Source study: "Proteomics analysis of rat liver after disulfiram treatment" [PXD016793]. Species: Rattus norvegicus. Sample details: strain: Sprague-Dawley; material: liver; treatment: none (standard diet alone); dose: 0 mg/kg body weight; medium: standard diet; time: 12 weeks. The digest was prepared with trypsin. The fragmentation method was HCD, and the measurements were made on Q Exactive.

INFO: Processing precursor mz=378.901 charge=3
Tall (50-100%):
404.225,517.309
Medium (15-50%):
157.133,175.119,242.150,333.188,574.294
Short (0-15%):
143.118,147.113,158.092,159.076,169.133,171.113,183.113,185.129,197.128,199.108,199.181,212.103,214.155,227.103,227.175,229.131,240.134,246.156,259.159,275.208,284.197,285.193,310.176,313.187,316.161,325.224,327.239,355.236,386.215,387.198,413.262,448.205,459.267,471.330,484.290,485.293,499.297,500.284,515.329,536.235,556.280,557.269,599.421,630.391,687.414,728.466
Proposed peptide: (pyro)-QVVPEKPVKK [90%]
Theoretical neutral mass: 1133.6808 Da
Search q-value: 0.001
Order not fixed by the main ion series: Q1-V3, P7-V8
Fragment ions: y1 = 147.113; a2 = 183.113; y2 = 275.208; b3 = 310.176; y7 2+ = 413.262; y4 = 471.330; y5 = 599.421; y6 = 728.466